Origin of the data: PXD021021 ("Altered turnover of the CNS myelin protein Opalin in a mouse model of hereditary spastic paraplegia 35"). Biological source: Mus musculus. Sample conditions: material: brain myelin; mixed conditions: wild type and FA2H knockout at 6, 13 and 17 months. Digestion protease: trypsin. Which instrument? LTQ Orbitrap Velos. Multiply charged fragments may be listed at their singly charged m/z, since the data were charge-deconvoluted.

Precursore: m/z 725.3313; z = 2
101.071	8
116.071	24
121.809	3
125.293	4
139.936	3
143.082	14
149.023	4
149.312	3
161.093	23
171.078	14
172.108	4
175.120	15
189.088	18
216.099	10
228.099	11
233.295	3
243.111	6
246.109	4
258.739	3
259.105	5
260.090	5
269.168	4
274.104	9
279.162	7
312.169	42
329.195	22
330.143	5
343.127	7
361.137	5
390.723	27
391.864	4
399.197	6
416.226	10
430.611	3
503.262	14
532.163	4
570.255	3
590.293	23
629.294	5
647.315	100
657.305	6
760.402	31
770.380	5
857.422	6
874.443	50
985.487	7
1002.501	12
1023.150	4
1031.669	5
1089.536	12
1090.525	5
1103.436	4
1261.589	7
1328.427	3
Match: STGDSQNLGSSSPGR (99%)
Modified residues: none; Formula: C55H92N20O26; Monoisotopic mass: 1448.6492 Da; Precursor error: -0.8 ppm; Explained intensity: 74%; Backbone bonds with an ion: 12 of 14; Organism: Mus musculus; Order not fixed by the main ion series: S1-T2, P13-G14
Interpreted peaks:
immonium Q: 101.071
a2: 161.093
b2-H2O: 171.078
y1: 175.120
b2: 189.088
internal SQ: 216.099
b3-H2O: 228.099
internal QN: 243.111
b3: 246.109
internal GDS: 260.090
internal TGD: 274.104
y3-NH3: 312.169
y3: 329.195
internal SQN: 330.143
b4-H2O: 343.127
b4: 361.137
y4-NH3: 399.197
y4: 416.226
y5: 503.262
y6: 590.293
y7: 647.315
y8: 760.402
y9-NH3: 857.422
y9: 874.443
y10: 1002.501
y11: 1089.536
y13: 1261.589